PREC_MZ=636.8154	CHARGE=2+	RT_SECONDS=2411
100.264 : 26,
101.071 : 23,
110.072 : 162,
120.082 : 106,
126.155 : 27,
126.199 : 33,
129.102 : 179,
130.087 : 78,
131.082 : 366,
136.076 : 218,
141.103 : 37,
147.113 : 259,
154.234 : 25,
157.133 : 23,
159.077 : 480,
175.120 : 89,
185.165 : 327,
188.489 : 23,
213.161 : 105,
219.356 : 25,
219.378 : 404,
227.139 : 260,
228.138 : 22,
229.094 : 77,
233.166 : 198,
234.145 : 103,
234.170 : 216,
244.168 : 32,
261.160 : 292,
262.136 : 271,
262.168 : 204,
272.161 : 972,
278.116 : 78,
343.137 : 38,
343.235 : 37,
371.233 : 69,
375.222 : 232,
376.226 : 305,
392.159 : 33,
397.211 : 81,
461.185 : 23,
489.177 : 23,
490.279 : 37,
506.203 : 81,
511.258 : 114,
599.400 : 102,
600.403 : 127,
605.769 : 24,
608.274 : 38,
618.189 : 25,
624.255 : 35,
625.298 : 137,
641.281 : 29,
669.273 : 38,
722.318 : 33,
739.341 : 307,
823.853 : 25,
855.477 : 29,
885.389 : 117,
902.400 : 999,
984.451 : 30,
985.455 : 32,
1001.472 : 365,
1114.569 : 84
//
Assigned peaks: 147.113 = y1; 234.145 = y2; 397.211 = y3; 511.258 = y4; 625.298 = y5; 739.341 = y6; 902.400 = y7; 1001.472 = y8; 1114.569 = y9; 159.077 = b2; 272.161 = b3; 371.233 = b4; 129.102 = y1-H2O; 130.087 = y1-NH3; 608.274 = y5-NH3; 722.318 = y6-NH3; 885.389 = y7-NH3; 984.451 = y8-NH3; 131.082 = a2; 244.168 = a3; 343.235 = a4; 185.165 = internal LV-CO; 213.161 = internal LV; 229.094 = internal NN; 278.116 = internal YN; 343.137 = internal NNN; 376.226 = internal LVY; 392.159 = internal YNN; 506.203 = internal YNNN; 136.076 = imm. Y; 985.455 = y8-NH3+i
Peptide: SALVYNNNYSK
Match probability: 0.99
Intensity explained: 66% | Bonds covered: 9 of 10 | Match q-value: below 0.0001 | Neutral mass: 1271.616 Da

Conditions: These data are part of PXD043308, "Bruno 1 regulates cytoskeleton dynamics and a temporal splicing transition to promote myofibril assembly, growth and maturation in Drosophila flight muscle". This one is from Drosophila melanogaster. The sample: material: flight muscle. The proteins were cleaved with trypsin. The spectra come from Q Exactive HF, and fragmentation was by HCD.